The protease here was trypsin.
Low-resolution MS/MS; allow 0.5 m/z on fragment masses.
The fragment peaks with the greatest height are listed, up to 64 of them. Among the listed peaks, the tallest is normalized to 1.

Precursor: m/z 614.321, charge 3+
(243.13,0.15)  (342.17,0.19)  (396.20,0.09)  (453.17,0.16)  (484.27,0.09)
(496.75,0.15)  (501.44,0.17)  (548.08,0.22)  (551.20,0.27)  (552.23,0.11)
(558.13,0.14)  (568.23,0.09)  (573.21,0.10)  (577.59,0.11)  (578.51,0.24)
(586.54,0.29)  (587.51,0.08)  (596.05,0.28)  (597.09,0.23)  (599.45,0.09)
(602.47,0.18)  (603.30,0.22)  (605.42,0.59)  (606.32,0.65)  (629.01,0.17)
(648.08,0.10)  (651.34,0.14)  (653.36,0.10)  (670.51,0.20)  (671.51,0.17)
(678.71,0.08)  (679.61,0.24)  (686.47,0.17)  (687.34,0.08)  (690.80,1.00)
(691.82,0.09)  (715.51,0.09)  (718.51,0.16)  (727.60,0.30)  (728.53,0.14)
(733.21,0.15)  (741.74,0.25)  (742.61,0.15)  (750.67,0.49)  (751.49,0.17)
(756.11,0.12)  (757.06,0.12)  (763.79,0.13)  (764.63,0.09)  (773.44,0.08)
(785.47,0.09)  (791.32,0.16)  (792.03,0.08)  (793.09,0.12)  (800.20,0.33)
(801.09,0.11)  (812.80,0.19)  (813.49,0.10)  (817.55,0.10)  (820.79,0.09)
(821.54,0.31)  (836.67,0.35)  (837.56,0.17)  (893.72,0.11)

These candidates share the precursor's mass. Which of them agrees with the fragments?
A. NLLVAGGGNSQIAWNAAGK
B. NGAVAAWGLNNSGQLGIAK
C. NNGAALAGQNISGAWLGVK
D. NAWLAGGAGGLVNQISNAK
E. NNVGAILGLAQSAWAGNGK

It's B: NGAVAAWGLNNSGQLGIAK. For the b and y ions, the match counts are 2 for A, 14 for B, 5 for C, 5 for D and 3 for E.

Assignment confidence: probable, 90%
Matched peaks:
243.13: b3
342.17: b4
484.27: b6
501.44: y5 or y10²⁺
558.13: y11²⁺
578.51: b12²⁺
586.54: y12²⁺
653.36: b7-NH3
670.51: b7 or y13-H2O²⁺
679.61: y13²⁺
686.47: y7
687.34: y7+i
727.60: b15²⁺ or b8
750.67: y15²⁺
756.11: b16²⁺
773.44: y8
800.20: y16²⁺
812.80: b17²⁺